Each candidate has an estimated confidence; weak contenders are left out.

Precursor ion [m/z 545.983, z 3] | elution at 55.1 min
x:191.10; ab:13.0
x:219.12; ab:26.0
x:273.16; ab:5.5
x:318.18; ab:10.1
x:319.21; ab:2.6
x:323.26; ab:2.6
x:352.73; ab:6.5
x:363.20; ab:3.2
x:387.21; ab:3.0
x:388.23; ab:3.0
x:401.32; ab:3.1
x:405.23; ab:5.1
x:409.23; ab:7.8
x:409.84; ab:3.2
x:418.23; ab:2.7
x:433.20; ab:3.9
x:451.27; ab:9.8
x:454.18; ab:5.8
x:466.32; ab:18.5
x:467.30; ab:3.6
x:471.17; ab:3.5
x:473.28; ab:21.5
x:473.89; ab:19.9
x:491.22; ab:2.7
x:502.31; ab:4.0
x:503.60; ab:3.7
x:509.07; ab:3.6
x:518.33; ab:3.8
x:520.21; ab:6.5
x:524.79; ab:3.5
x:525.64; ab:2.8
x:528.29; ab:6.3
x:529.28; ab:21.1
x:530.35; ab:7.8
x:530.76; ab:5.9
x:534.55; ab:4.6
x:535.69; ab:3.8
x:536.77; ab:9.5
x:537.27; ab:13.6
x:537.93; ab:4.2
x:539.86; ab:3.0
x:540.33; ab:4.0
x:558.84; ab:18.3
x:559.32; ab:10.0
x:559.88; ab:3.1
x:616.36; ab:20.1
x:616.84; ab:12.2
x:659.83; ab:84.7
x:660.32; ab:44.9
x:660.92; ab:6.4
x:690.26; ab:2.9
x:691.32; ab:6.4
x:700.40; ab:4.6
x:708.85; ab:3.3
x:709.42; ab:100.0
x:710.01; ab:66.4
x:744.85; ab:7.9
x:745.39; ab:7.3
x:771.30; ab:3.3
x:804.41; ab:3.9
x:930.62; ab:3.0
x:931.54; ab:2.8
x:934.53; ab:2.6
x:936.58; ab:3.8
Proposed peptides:
1. FAVSDGLELRPK(tmtpro) (confidence 99%)
Chemical formula: C68[13C]7H123N17[15N]2O21; Calculated monoisotopic mass: 1634.9316 Da; Explained intensity: 48%; Bond coverage: 6 of 11; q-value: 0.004; Species: Homo sapiens; Stretches of unproven order: F1-A2, G6-L7, E8-P11
Fragment matches: y_1 451.27; y_5++ 473.89; y_7++ 558.84; y_8++ 616.36; y_9++ 659.83; y_10++ 709.42; y_10+++ 473.28; b_2 219.12; b_3 318.18; b_4 405.23; b_5 520.21; b_7 690.26; b_4-H2O 387.21; a_2 191.10

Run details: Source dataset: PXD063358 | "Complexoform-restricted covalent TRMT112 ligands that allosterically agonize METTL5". The analysed material came from Homo sapiens. Experimental condition: strain: Ramos; material: cells; extract: streptavidin enrichment of probe-labelled proteins (protein-directed ABPP); method: TMT multiplex, MS3, Orbitrap; multiplexed conditions: DMSO or competitors FWG-1A, FWG-1B, FWG-2A, FWG-2B (50 µM, 3 h) followed by alkyne probes FWG-3A, FWG-3B, FWG-4A, FWG-4B (10 µM, 1 h); fraction: 07. Enzymatic digestion was performed using trypsin. Dissociation method: CID. Fragment tolerance: 0.5 m/z.